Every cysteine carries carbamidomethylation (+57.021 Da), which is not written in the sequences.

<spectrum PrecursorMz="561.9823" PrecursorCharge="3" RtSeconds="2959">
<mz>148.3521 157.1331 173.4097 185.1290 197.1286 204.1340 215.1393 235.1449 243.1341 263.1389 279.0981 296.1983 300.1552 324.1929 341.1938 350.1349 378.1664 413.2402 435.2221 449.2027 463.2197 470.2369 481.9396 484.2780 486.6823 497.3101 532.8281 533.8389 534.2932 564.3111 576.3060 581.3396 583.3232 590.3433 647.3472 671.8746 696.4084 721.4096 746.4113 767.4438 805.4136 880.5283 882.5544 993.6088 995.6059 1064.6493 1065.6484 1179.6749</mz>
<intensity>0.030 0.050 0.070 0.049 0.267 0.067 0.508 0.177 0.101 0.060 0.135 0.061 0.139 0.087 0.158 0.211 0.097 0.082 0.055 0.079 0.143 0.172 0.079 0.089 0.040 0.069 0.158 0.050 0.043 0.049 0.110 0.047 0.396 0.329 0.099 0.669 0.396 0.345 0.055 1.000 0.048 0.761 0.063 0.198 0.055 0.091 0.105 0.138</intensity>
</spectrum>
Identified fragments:
m/z 204.13: y2
m/z 341.19: y3
m/z 470.24: y4
m/z 583.32: y5
m/z 696.41: y6
m/z 767.44: y7
m/z 880.53: y8
m/z 993.61: y9
m/z 497.31: y9++
m/z 1064.65: y10
m/z 532.83: y10++
m/z 1179.67: y11
m/z 590.34: y11++
m/z 671.87: y12++
m/z 721.41: y13++
m/z 243.13: b2
m/z 581.34: y11-H2O++
m/z 324.19: b3-H2O
m/z 215.14: a2
m/z 157.13: AL-CO internal
m/z 185.13: AL internal
m/z 235.14: VY-CO internal
m/z 263.14: VY internal
m/z 279.10: YD internal
m/z 300.16: DAL internal
m/z 350.13: YDA internal
m/z 378.17: VYD internal
m/z 413.24: DALL internal
m/z 449.20: VYDA internal
m/z 463.22: YDAL internal
m/z 1065.65: y10 13C
Call: EIVYDALLAILQ[+0.9840]HGK (confidence 0.99)
Mass error: +0.4 ppm
Intensity explained: 85%
Protein's organism: Ferrimicrobium acidiphilum
Neutral mass: 1682.925 Da

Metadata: Source species: Ferrimicrobium acidiphilum DSM 19497. Conditions of this sample: strain: DSM 19497; material: cells. Proteins were subjected to digestion with trypsin. Measured on Orbitrap Fusion (HCD).